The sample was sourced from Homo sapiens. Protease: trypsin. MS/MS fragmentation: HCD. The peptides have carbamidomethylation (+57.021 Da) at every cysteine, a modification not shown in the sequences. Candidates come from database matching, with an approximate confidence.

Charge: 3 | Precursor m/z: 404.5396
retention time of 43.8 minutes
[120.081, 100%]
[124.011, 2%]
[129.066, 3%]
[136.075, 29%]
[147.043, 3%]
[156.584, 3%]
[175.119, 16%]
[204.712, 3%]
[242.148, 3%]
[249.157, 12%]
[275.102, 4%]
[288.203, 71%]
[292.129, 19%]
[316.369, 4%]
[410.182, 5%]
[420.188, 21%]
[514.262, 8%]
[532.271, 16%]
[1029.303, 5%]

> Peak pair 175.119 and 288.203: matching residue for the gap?
gap=113.084; residue=leucine or isoleucine (L/I); residue mass=113.084

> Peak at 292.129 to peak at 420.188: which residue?
Subtraction gives 128.059, which matches the residue mass of glutamine (Q) (128.059).

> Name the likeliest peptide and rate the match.
* YQQLFEDIR (0.99)

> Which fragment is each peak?
120.081 = immonium F; 136.075 = immonium Y; 175.119 = y1; 242.148 = internal QL; 275.102 = b2-NH3; 288.203 = y2; 292.129 = b2; 420.188 = b3; 514.262 = y4-H2O; 532.271 = y4

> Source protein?
DNA replication licensing factor MCM4 (MCM4, P33991), residues 820 to 828.

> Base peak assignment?
That peak, m/z 120.081, is immonium F: the immonium ion of phenylalanine.

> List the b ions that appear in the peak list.
b2 and b3.

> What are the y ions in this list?
y1, y2 and y4.